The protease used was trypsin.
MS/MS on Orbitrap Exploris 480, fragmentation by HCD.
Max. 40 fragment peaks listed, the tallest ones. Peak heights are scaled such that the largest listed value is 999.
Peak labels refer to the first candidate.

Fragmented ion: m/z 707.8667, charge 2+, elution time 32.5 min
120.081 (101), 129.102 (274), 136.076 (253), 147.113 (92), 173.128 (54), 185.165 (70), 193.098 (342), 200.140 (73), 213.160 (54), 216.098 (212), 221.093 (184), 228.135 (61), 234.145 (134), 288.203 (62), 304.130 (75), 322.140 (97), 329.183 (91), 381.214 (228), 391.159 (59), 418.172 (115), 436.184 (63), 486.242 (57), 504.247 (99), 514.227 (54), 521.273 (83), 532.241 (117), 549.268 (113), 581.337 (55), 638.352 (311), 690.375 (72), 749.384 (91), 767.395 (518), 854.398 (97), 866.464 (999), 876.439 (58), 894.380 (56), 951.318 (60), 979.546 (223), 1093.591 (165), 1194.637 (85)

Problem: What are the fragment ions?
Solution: 147.113 -> y1 +K | 234.145 -> y2 +S | 381.214 -> y3 +F | 638.352 -> y6 +GSI | 767.395 -> y7 +E | 866.464 -> y8 +V | 979.546 -> y9 +I | 1093.591 -> y10 +N | 1194.637 -> y11 +T | 221.093 -> b2 +GY | 322.140 -> b3 +T | 436.184 -> b4 +N | 549.268 -> b5 +I | 129.102 -> y1-H2O | 749.384 -> y7-H2O | 304.130 -> b3-H2O | 418.172 -> b4-H2O | 532.241 -> b5-NH3 | 193.098 -> a2 | 521.273 -> a5 | 185.165 -> internal IV-CO | 200.140 -> internal NI-CO | 213.160 -> internal IV | 216.098 -> internal TN | 228.135 -> internal NI | 329.183 -> internal TNI | 120.081 -> F immonium | 136.076 -> Y immonium

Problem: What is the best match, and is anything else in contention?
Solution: GYTNIVEGSIFSK, 0.99

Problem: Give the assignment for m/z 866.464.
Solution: m/z 866.464: y8, the last 8 residues (VEGSIFSK), charge 1+.

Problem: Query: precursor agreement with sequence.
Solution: The m/z should be 707.8643 in theory, so the error is +3.4 ppm.

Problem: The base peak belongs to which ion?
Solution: Identity of m/z 866.464: y8 - the last 8 residues (VEGSIFSK), charge 1+.

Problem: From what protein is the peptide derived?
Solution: CGGC domain-containing protein (MMP0536, Q6LZT7, Methanococcus maripaludis), residues 110 to 122.